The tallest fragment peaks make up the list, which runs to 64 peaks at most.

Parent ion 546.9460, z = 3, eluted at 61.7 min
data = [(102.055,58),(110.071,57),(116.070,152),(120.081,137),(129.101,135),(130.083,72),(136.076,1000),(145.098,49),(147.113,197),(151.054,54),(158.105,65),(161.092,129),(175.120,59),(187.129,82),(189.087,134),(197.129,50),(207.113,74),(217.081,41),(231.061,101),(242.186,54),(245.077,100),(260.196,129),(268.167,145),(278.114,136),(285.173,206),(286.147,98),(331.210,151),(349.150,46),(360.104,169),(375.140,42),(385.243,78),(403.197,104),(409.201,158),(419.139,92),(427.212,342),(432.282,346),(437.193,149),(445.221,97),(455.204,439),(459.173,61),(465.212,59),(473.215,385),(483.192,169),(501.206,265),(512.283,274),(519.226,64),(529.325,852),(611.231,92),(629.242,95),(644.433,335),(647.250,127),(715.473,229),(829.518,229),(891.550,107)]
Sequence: STDDEVYNAVITALK
Est. probability: 99%
Mods: none; Calculated monoisotopic mass: 1637.8148 Da; Precursor mass error: +0.8 ppm; Cleavages seen: 9 of 14; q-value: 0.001; Measured neutral mass: 1637.816 Da
Assignments: {"102.055": "Imm-E", "129.101": "y1-H2O", "136.076": "Imm-Y", "147.113": "y1", "161.092": "a2", "189.087": "b2", "242.186": "y2-H2O", "260.196": "y2", "349.150": "internal YNA", "360.104": "internal DDE", "385.243": "internal AVIT", "419.139": "b4", "432.282": "y4", "459.173": "internal DDEV", "629.242": "b6-H2O", "644.433": "y6", "647.250": "b6", "715.473": "y7", "829.518": "y8"}

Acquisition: The proteins had been digested by trypsin.